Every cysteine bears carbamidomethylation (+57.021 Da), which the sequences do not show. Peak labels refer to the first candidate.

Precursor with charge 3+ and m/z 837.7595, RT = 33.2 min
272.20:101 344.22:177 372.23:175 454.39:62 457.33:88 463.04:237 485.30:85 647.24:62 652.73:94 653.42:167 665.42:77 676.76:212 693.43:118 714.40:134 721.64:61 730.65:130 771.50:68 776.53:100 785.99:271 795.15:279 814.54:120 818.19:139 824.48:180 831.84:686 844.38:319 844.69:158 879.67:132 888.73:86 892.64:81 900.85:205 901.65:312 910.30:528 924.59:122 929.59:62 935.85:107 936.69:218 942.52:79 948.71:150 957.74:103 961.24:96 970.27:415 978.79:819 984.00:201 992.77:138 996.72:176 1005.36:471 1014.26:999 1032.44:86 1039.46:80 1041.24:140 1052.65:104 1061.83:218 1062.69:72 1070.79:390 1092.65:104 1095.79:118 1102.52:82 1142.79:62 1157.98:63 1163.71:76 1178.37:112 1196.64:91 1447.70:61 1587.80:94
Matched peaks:
ion	m/z
y2 +PR	272.20
y7	924.59
y7²⁺	463.04
y8 +D	1039.46
y11²⁺ +YQE	730.65
y13²⁺ +VE	844.38
y14²⁺ +M	910.30
y15²⁺ +H	978.79
y15³⁺	652.73
y16²⁺ +A	1014.26
y17²⁺ +I	1070.79
y17³⁺	714.40
y18²⁺ +W	1163.71
b4	372.23
b5 +I	485.30
b7 +AH	693.43
b8 +M	824.48
b10 +VE	1052.65
b14	1587.80
b16²⁺ +NR	929.59
y11-H2O²⁺	721.64
a4	344.22
a5	457.33
a7	665.42
y12²⁺ or y19³⁺	795.15
prec-H2O³⁺	831.84
Possible peptides:
1. AGGWIAHMVEYQEDNRLIRPR, very high
PTMs: none
Chemical formula: C110H171N35O31S
Calculated mass: 2510.2601 Da
Backbone bonds with an ion: 11 of 20
Stretches of unproven order: A1-G3, V9-E10, Y11-E13, N15-R16, L17-R19, P20-R21

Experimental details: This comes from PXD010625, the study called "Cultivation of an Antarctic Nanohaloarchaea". Recorded for this sample: run type: fraction series; organism: Candidatus Nanohaloarchaeum antarcticus with Halorubrum lacusprofundi (enrichment co-culture); material: cells (whole cell protein extract); extract: SDS-PAGE gel slice, in-gel trypsin digest; fraction: gel slice below 52 kDa. Digestion: trypsin. Instrument | Orbitrap Fusion Lumos. Fragments were measured at unit resolution, so match them within 0.5 m/z.